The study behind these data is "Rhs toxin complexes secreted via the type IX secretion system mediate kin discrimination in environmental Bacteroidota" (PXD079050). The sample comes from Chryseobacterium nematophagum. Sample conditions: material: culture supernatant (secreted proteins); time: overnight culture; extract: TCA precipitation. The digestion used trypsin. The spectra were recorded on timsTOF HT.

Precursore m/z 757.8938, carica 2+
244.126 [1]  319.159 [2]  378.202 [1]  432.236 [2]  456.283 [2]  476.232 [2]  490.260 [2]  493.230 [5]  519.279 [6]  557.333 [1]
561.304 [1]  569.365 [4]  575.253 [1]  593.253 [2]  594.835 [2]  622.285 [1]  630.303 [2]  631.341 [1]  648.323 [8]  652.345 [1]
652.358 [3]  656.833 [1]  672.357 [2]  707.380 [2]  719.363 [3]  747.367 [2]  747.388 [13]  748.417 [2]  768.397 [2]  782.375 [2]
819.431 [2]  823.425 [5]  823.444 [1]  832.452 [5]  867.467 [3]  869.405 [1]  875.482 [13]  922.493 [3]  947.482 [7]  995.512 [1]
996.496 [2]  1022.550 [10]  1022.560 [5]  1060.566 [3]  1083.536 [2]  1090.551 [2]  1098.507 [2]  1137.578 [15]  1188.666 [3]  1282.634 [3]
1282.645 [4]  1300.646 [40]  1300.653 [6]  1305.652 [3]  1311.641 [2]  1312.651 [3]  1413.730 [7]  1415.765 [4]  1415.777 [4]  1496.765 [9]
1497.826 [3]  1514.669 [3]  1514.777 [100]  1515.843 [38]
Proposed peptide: TIYDFKVESLDGK
Estimated confidence: high
Other contenders: none found
Chemical formula: C69H107N15O23
Calculated mass: 1513.7664 Da
Precursor mass error: +4.4 ppm
Share of listed intensity explained: 61%
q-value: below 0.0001
Precursor neutral mass: 1513.773 Da
Residues whose order the peaks leave open: G12-K13
Fragment annotation:
319.16: y3
378.20: b3
493.23: b4
519.28: y5
622.29: b5-H2O
630.30: y6-H2O
648.32: y6
747.39: y7
768.40: b6
867.47: b7
875.48: y8
996.50: b8
1022.55: y9
1083.54: b9
1137.58: y10
1282.63: y11-H2O
1300.65: y11
1311.64: b11
1312.65: b11 isotope
1413.73: y12
1514.78: p
Likely interfering peptide: VLDKIDLSQIESR [z=2] - b4 456.28, b5 569.37, y7 832.45, y8 947.48, y9 1060.57, y10 1188.67